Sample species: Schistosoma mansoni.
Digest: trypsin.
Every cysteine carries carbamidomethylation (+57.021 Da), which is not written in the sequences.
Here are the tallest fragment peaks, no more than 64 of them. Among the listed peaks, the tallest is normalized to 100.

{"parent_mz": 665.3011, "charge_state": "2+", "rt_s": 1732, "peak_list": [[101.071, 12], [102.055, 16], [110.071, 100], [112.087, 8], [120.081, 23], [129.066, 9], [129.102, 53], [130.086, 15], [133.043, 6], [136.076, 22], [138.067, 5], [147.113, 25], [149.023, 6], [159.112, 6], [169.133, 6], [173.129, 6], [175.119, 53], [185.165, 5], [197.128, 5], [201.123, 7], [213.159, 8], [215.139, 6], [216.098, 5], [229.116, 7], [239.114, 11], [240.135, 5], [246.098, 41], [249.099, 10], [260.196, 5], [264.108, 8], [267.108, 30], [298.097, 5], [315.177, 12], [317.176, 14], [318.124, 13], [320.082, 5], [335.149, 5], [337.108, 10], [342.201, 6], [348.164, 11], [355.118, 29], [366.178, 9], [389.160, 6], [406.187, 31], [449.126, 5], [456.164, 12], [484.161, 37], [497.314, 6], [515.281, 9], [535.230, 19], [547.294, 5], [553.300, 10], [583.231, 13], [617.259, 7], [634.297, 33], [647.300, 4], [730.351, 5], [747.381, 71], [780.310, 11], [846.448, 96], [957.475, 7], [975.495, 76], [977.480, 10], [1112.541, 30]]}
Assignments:
  175.119 y1 +R
  335.149 y2 +C
  406.187 y3 +A
  535.230 y4 +E
  634.297 y5 +V
  747.381 y6 +L
  846.448 y7 +V
  975.495 y8 +E
  1112.541 y9 +H
  355.118 b3 +GCH
  484.161 b4 +E
  583.231 b5 +V
  318.124 y2-NH3
  389.160 y3-NH3
  730.351 y6-NH3
  957.475 y8-H2O
  337.108 b3-H2O
  456.164 a4
  185.165 internal VL-CO
  201.123 internal EV-CO
  213.159 internal VL
  229.116 internal EV
  239.114 internal HE-CO
  249.099 internal HE-H2O
  267.108 internal HE
  298.097 internal CH
  342.201 internal EVL
  348.164 internal HEV-H2O
  366.178 internal HEV
  102.055 Imm-E
  110.071 Imm-H
  112.087 Imm-R-NH3
  133.043 Imm-C(cam)
Ranking:
  GCHEVLVEACR, high, 90%
Modifications: only the fixed ones; Theoretical neutral mass: 1328.5965 Da; Precursor error: -6.7 ppm; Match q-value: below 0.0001; Protein: Tetraspanin (A0A3Q0KDF8); Protein positions: 182-192; Organism: Schistosoma mansoni; Stretches of unproven order: G1-C2